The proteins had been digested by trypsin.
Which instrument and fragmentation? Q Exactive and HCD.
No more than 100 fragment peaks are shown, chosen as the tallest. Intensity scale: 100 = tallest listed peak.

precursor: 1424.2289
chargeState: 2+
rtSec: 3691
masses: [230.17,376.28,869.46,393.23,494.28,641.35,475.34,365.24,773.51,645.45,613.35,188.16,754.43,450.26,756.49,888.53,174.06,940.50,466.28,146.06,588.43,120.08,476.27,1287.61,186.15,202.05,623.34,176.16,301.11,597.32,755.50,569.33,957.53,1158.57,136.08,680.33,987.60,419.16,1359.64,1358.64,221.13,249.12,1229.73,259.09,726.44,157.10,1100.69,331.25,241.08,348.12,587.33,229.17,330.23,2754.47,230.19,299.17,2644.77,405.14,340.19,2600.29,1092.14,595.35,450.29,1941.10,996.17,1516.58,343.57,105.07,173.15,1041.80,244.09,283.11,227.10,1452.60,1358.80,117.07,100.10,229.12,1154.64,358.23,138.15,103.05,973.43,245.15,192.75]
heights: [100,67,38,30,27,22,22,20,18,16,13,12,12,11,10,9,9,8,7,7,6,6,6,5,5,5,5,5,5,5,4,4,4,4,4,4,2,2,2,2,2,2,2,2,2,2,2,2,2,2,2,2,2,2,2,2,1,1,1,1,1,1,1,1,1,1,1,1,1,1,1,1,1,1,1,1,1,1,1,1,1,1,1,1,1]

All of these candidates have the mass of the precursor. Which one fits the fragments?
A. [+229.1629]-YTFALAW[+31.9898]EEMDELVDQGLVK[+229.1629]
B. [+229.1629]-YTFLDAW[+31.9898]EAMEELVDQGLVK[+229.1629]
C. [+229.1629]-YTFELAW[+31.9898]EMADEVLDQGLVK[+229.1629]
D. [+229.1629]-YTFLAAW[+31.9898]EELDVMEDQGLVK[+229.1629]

B fits best. b and y ions that find a matching peak: 12 for A, 18 for B, 11 for C and 10 for D.

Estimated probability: 0.90
Fragment assignments:
- 376.28: y1+
- 475.34: y2+
- 588.43: y3+
- 645.45: y4+
- 773.51: y5+
- 888.53: y6+
- 987.60: y7+
- 1100.69: y8+
- 1229.73: y9+
- 393.23: b1+
- 494.28: b2+
- 641.35: b3+
- 754.43: b4+
- 869.46: b5+
- 940.50: b6+
- 1158.57: b7+
- 1287.61: b8+
- 1358.64: b9+
- 756.49: y5-NH3+
- 476.27: b2-H2O+
- 623.34: b3-H2O+
- 365.24: a1+
- 466.28: a2+
- 613.35: a3+
- 726.44: a4+
- 221.13: TF-CO internal
- 229.12: LD internal
- 241.08: EE-H2O internal
- 244.09: DQ internal
- 249.12: TF internal
- 259.09: EE internal
- 299.17: QGL internal
- 301.11: DQG internal
- 348.12: W[+31.9898]E internal
- 405.14: DAW[+31.9898] internal
- 419.16: AW[+31.9898]E internal
- 120.08: immonium F
- 136.08: immonium Y
- 230.17: intact tag
- 1359.64: b9+ isotope